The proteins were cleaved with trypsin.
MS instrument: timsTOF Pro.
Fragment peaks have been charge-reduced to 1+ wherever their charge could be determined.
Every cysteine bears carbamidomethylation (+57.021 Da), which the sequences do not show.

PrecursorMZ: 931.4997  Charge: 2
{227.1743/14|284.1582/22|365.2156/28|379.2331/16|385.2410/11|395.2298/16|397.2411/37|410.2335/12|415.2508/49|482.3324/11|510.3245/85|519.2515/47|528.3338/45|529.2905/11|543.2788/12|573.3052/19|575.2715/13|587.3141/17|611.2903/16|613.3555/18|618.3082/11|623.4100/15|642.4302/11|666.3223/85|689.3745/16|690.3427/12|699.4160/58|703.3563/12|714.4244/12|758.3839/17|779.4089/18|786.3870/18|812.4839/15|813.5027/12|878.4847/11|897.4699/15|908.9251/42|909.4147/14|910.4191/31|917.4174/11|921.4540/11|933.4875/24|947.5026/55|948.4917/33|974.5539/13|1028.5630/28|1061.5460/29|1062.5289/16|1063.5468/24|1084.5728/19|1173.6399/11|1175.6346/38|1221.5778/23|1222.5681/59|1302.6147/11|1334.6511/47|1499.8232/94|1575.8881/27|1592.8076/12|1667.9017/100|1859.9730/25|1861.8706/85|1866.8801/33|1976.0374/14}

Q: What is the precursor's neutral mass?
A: Result 1860.985 Da; calc: (m/z − 1.00728) × 2.

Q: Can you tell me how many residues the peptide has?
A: 16 residues long.

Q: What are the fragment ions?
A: 519.2515 y4 | 666.3223 y5 | 779.4089 y6 | 947.5026 y8 | 1061.5460 y9 | 1221.5778 y10 | 611.2903 y10^2 | 1334.6511 y11 | 227.1743 b2 | 415.2508 b4 | 528.3338 b5 | 397.2411 b4-H2O | 510.3245 b5-H2O | 623.4100 b6-H2O | 897.4699 b8-H2O

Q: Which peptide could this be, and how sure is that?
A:
  IITSILCNPALFGEWK	0.99

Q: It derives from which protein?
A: Putative aspartate aminotransferase, cytoplasmic 2 (Got1l1, Q7TSV6), residues 296 to 311.

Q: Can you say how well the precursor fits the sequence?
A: Error in ppm: +2.2 (calculated m/z 931.4977).